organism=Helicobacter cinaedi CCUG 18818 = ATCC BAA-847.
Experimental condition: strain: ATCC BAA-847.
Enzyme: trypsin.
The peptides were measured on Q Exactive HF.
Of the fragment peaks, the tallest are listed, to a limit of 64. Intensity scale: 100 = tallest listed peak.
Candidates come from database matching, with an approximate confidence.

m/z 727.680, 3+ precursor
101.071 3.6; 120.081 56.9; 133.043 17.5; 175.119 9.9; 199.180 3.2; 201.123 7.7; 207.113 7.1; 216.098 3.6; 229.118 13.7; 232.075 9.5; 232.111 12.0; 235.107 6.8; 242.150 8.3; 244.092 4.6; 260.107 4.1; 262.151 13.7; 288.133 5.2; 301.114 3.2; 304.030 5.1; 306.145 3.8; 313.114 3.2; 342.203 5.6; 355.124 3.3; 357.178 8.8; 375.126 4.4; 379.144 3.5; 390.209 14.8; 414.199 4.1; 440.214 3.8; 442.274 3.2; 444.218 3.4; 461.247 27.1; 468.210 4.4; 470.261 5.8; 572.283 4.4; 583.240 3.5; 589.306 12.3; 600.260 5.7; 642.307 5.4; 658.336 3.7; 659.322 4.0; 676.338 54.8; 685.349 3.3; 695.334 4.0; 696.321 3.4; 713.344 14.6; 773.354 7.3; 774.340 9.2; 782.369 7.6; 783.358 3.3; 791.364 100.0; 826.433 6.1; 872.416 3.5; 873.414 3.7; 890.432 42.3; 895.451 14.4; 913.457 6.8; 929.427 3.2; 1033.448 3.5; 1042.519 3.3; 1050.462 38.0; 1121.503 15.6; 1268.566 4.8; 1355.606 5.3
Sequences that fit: {"IDLQGDALSFAC(+57.02)VDSQAQSR": "99%"}
PTMs: carbamidomethylation on C12
Chemical formula: C90H145N27O34S
Monoisotopic mass: 2180.0168 Da
Intensity explained: 91%
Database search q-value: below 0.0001
Protein's organism: Helicobacter cinaedi
Observed mass: 2180.018 Da
Annotated peaks: {"y7+": 791.364, "imm(F)": 120.081, "y6+": 676.338, "y8+": 890.432, "y9+": 1050.462, "y4+": 461.247, "imm(C(cam))": 133.043, "y10+": 1121.503, "y3+": 390.209, "b7+": 713.344, "b9-H2O+": 895.451, "b2+": 229.118, "y2+": 262.151, "y5+": 589.306, "int C(+57.02)V-CO": 232.111, "y1+": 175.119, "int AC(+57.02)": 232.075, "y7-NH3+": 774.340, "int DLQ": 357.178, "int LQ": 242.150, "a2+": 201.123, "y7-H2O+": 773.354, "int SF-CO": 207.113, "int SF": 235.107, "b9+": 913.457, "b8+": 826.433, "b4+": 470.261, "b3+": 342.203, "b6+": 642.307, "y12+": 1355.606, "int SFA-H2O": 288.133, "y11+": 1268.566, "int GDA": 244.092, "y5-NH3+": 572.283, "int DLQG": 414.199, "int C(+57.02)V": 260.107, "b7-H2O+": 695.334, "int SFA": 306.145, "y8-NH3+": 873.414, "imm(Q)": 101.071, "int SQ": 216.098, "int FAC(+57.02)": 379.144, "y8-H2O+": 872.416, "b7-NH3+": 696.321, "y4-NH3+": 444.218, "b10-H2O+": 1042.519, "a7+": 685.349, "int QGD": 301.114}